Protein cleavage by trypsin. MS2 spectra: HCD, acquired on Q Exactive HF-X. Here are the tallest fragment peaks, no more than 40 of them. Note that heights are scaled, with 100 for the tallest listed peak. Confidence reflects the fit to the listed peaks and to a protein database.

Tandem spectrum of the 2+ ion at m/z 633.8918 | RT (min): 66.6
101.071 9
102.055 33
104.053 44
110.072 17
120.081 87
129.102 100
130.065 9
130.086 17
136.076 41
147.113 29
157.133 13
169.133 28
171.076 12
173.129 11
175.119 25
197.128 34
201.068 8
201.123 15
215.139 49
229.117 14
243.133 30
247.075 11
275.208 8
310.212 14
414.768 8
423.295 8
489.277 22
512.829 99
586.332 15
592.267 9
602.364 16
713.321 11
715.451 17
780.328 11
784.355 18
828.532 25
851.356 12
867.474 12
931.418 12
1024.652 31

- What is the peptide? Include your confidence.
  LEPVLLLGKER (confident)

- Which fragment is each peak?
  * 175.119 = y1 +R
* 489.277 = y4 +GKE
* 602.364 = y5 +L
* 715.451 = y6 +L
* 828.532 = y7 +L
* 414.768 = y7 2+
* 1024.652 = y9 +PV
* 512.829 = y9 2+
* 243.133 = b2 +LE
* 215.139 = a2
* 310.212 = int. PVL
* 423.295 = int. PVLL
* 102.055 = immonium E

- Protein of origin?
  Small ribosomal subunit protein uS9 (RPS16, P62249), residues 52 to 62.